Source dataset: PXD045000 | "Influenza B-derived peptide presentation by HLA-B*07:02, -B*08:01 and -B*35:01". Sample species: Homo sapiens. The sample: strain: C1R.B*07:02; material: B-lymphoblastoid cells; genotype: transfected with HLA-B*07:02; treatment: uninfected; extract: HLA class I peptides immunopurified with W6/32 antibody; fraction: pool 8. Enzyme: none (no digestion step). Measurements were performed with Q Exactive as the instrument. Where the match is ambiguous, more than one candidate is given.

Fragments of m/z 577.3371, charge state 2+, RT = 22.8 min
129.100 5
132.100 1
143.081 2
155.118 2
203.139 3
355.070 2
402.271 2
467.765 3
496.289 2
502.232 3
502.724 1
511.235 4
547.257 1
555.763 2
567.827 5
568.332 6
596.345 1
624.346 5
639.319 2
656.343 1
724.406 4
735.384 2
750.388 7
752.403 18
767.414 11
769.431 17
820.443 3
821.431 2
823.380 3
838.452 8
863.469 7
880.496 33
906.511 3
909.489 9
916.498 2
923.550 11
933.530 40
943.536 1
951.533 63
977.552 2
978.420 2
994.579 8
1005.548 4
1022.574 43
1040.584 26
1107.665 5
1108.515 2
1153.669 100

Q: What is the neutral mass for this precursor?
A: Take the m/z, subtract 1.00728, multiply what remains by 2, and you get 1152.660 Da.

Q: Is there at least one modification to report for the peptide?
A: No, none to report.

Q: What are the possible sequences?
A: IPREQQKAAL
Estimated probability: 99%

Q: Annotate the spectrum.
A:
- 132.100: y1
- 203.139: y2
- 402.271: y4
- 943.536: y8
- 1040.584: y9
- 496.289: b4
- 624.346: b5
- 752.403: b6
- 880.496: b7
- 951.533: b8
- 1022.574: b9
- 735.384: b6-NH3
- 863.469: b7-NH3
- 933.530: b8-H2O
- 1005.548: b9-NH3
- 724.406: a6
- 994.579: a9
- 568.332: precursor-H2O 2+
- 1153.669: precursor
- 143.081: int. AA
- 639.319: int. PREQQ
- 767.414: int. PREQQK